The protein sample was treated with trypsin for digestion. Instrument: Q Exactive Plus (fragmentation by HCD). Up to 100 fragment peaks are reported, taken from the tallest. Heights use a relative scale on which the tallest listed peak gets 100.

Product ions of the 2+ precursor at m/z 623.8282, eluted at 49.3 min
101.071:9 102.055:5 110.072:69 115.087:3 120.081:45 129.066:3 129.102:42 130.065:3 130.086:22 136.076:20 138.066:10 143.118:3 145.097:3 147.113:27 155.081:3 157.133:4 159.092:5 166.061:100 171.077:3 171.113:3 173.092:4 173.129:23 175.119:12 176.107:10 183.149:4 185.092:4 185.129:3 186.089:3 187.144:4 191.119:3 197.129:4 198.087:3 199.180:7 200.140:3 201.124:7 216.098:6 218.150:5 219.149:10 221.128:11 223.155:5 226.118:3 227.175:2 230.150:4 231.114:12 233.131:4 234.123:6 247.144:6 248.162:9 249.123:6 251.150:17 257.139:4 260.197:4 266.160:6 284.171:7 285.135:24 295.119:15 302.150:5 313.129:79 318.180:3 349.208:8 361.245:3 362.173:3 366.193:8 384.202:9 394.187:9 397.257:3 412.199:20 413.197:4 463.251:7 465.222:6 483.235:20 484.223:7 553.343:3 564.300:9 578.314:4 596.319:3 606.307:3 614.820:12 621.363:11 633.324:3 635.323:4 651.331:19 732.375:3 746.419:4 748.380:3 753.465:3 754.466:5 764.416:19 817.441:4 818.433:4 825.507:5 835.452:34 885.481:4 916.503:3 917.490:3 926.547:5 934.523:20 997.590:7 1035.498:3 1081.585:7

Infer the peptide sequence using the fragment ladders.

The precursor is at m/z 623.8282, its charge is 2+, and its neutral mass is 1245.642 Da.

y series, read from the C-terminus, starting from water plus a proton (19.018):
y1 147.113: +128.095 = K
y2 248.162: +101.049 = T
y3 349.208: +101.046 = T
y4 463.251: +114.043 = N
y5 564.300: +101.049 = T
y6 651.331: +87.031 = S
y7 764.416: +113.085 = L/I
y8 835.452: +71.036 = A
y9 934.523: +99.071 = V
y10 1081.585: +147.062 = F
Going from the last y ion to the whole peptide (MH+): 165.06 = H with the terminal +27.99

Beginning at a proton (1.007), read the b ions from the N-terminus:
b1 166.061: +165.054 = H with the terminal +27.99
b2 313.129: +147.068 = F
b3 412.199: +99.070 = V
b4 483.235: +71.036 = A
b5 596.319: +113.084 = L/I

Peptide matched to the spectrum: (+27.99)-HFVALSTNTTK, computed mass 1245.635 Da. The ladders do not distinguish L from I.

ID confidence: 90%
Explained peaks:
immonium H: 110.072
immonium F: 120.081
y1-H2O: 129.102
y1-NH3: 130.086
a1: 138.066
VA-CO internal: 143.118
y1: 147.113
AL-CO internal: 157.133
b1: 166.061
VA internal: 171.113
LS-CO internal: 173.129
AL internal: 185.129
TN-H2O internal: 198.087
LS internal: 201.124
TN internal: 216.098
FV-CO internal: 219.149
y2-H2O: 230.150
FV internal: 247.144
y2: 248.162
a2: 285.135
b2-H2O: 295.119
b2: 313.129
FVA internal: 318.180
y3: 349.208
a3: 384.202
b3-H2O: 394.187
b3: 412.199
y4: 463.251
b4-H2O: 465.222
b4: 483.235
y5: 564.300
b5-H2O: 578.314
b5: 596.319
prec-H2O++: 614.820
y6-H2O: 633.324
y6: 651.331
y7: 764.416
y8-H2O: 817.441
y8-NH3: 818.433
y8: 835.452
y9-H2O: 916.503
y9-NH3: 917.490
y9: 934.523
y10: 1081.585